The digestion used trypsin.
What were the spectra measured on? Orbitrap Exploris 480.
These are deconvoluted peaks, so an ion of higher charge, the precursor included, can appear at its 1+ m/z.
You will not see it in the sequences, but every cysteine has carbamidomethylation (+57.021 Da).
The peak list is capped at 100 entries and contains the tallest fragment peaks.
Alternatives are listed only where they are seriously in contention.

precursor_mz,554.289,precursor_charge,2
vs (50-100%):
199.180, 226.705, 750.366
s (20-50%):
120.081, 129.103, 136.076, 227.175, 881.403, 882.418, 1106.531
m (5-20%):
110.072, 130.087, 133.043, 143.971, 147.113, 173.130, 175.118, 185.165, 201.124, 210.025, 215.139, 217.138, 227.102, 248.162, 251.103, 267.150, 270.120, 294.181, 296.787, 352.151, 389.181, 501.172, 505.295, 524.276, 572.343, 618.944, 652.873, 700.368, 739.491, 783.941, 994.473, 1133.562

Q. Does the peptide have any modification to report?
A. No.

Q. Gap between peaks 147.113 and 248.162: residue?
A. Peak-to-peak difference 101.049; matches threonine (T), residue mass 101.048.

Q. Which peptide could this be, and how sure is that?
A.
* IIMPEFETK | 99%

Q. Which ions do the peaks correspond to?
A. 750.366 (y6), 199.180 (a2), 227.175 (b2), 881.403 (y7), 120.081 (immonium F), 129.103 (y1-H2O), 524.276 (y4), 994.473 (y8), 130.087 (y1-NH3), 147.113 (y1), 227.102 (int(PE)), 248.162 (y2)

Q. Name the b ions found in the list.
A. b2.